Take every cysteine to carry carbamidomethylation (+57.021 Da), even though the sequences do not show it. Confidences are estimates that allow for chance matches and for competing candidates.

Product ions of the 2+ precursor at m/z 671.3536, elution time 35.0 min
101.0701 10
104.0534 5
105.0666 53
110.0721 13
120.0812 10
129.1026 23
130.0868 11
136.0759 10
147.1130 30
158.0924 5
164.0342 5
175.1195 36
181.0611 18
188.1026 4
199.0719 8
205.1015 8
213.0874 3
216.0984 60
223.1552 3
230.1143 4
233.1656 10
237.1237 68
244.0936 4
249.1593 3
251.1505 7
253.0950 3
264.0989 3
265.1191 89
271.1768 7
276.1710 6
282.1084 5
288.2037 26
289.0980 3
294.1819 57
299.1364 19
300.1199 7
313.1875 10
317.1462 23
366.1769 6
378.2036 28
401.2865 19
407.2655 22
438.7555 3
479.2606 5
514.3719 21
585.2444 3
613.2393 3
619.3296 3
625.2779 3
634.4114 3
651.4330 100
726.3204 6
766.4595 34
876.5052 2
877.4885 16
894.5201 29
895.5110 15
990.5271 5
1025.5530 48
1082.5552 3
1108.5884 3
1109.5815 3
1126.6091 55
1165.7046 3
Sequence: SQTMQDHLILR (confident, 99%)
Share of listed intensity explained: 53%
Bond coverage: 9 of 10
Observed mass: 1340.693 Da
Fragment matches: [(175.1195, "y1"), (288.2037, "y2"), (401.2865, "y3"), (514.3719, "y4"), (651.4330, "y5"), (766.4595, "y6"), (894.5201, "y7"), (1025.5530, "y8"), (1126.6091, "y9"), (216.0984, "b2"), (317.1462, "b3"), (158.0924, "y1-NH3"), (271.1768, "y2-NH3"), (634.4114, "y5-NH3"), (876.5052, "y7-H2O"), (877.4885, "y7-NH3"), (438.7555, "y7-H2O 2+"), (1108.5884, "y9-H2O"), (1109.5815, "y9-NH3"), (199.0719, "b2-NH3"), (299.1364, "b3-H2O"), (300.1199, "b3-NH3"), (188.1026, "a2"), (223.1552, "internal-HL-CO"), (230.1143, "internal-QT"), (244.0936, "internal-QD"), (251.1505, "internal-HL"), (253.0950, "internal-DH"), (366.1769, "internal-DHL"), (479.2606, "internal-DHLI"), (101.0701, "Imm-Q"), (104.0534, "Imm-M"), (110.0721, "Imm-H")]

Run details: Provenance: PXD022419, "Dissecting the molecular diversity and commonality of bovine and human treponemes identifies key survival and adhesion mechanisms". Digestion enzyme: trypsin. Measured on Q Exactive.